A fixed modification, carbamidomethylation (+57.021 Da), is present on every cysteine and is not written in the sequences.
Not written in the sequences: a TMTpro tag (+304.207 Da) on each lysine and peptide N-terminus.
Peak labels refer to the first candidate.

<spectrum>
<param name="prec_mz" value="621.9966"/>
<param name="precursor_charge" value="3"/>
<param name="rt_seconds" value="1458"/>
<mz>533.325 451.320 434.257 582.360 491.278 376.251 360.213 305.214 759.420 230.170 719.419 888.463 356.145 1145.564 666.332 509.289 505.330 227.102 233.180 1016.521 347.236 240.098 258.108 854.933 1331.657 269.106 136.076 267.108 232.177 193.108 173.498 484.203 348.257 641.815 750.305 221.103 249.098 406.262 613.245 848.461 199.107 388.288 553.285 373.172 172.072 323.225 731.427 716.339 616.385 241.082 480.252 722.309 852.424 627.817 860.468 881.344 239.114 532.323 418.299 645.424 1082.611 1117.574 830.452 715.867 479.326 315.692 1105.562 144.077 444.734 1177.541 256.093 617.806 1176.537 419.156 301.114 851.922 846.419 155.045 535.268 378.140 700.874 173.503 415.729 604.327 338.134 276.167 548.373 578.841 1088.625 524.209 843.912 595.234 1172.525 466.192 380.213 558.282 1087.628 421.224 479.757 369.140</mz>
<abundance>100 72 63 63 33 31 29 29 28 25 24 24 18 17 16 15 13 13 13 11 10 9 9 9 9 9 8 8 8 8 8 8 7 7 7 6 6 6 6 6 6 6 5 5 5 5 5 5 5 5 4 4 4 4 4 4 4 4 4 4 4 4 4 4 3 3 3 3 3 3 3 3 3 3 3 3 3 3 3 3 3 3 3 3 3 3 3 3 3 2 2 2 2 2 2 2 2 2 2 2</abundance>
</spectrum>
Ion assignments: 451.320: y1 +K, 582.360: y2 +M, 719.419: y3 +H, 360.213: y3 2+, 848.461: y4 +E, 1105.562: y6 +EQ, 553.285: y6 2+, 617.806: y7 2+ +E, 1331.657: y8 +P, 666.332: y8 2+, 715.867: y9 2+ +V, 434.257: b1 +E, 533.325: b2 +V, 759.420: b4 +PE, 888.463: b5 +E, 1016.521: b6 +Q, 1145.564: b7 +E, 641.815: b8 2+ +H, 830.452: y4-H2O, 415.729: y4-H2O 2+, 479.757: y5-H2O 2+, 480.252: y5-NH3 2+, 406.262: a1, 505.330: a2, 731.427: a4, 860.468: a5, 1117.574: a7, 199.107: int PE-CO, 227.102: int PE, 239.114: int EH-CO, 240.098: int EQ-H2O, 249.098: int EH-H2O, 258.108: int EQ, 267.108: int EH, 269.106: int HM, 338.134: int PEE-H2O, 356.145: int PEE, 484.203: int PEEQ, 524.209: int EQEH, 613.245: int PEEQE, 750.305: int PEEQEH, 305.214: intact tag
Peptide matches:
1. EVPEEQEHMK	0.99
PTMs: only the fixed ones | Formula: C68[13C]14H132N16[15N]4O26S | Calculated mass: 1862.9693 Da | Precursor error: -0.7 ppm | Cleavages seen: 9 of 9 | Neutral mass: 1862.968 Da | Order not shown by the fragments: none

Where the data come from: organism=Rattus norvegicus. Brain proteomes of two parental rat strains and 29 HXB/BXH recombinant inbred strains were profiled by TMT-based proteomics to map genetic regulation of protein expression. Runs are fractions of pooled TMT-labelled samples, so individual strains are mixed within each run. Sample details: material: whole brain. Digest: trypsin. The measurements used Orbitrap Fusion as the mass spectrometer and HCD for fragmentation.